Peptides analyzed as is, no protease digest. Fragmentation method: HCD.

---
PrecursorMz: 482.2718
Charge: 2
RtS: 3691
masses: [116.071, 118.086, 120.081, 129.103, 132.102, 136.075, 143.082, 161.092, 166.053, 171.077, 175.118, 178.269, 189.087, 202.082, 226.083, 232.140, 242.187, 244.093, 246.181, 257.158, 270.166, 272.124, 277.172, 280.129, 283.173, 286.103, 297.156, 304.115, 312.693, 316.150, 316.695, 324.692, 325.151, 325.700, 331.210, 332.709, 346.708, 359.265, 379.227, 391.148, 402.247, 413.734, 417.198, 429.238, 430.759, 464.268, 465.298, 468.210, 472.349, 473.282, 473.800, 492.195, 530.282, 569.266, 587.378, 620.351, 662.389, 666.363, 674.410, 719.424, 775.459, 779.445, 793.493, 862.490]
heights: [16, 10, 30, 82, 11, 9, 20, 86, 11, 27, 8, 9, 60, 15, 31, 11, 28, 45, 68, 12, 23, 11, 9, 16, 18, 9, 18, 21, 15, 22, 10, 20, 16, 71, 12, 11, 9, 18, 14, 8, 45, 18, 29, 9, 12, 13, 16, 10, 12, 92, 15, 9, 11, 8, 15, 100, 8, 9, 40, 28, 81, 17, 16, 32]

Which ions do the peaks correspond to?
118.086 y1
246.181 y2
359.265 y3
472.349 y4
587.378 y5
674.410 y6
775.459 y7
862.490 y8
189.087 b2
492.195 b5
379.227 y7-H2O²⁺
171.077 b2-H2O
272.124 b3-H2O
161.092 a2
286.103 internal-TSD-H2O
304.115 internal-TSD
316.150 internal-SDI
391.148 internal-STSD
417.198 internal-TSDI
429.238 internal-SDIL

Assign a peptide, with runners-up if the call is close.
TSTSDILKV (99%)

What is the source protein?
Serine/arginine repetitive matrix protein 1 (SRRM1, Q8IYB3), residues 239 to 247.

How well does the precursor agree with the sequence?
Error in ppm: +0.6 (calculated m/z 482.2715).

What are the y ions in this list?
y1, y2, y3, y4, y5, y6, y7 and y8.